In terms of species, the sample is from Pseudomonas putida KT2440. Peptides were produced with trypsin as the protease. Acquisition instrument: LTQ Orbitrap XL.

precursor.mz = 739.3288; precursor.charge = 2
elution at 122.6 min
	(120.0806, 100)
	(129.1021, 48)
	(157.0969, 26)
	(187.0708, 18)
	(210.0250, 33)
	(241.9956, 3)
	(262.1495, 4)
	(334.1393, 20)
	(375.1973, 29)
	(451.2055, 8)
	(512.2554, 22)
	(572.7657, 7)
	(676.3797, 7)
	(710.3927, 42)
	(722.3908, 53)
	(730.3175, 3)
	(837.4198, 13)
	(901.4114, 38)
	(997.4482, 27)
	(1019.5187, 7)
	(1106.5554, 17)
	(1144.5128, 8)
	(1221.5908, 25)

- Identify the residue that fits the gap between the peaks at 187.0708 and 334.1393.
  The spacing of 147.0685 matches phenylalanine (F), whose residue mass is 147.0684.

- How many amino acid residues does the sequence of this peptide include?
  A total of 13 residues.

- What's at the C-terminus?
  K = lysine.

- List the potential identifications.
  #1 EGFFC(cam)DPIHGGNK, probability 99%

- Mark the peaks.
  120.0806 = Imm-F, 129.1021 = y1-H2O, 187.0708 = b2, 334.1393 = b3, 375.1973 = y4, 512.2554 = y5, 572.7657 = y10++, 722.3908 = y7, 730.3175 = parent-H2O++, 837.4198 = y8, 997.4482 = y9, 1144.5128 = y10

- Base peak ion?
  What appears at m/z 120.0806 is Imm-F, namely the immonium ion of phenylalanine.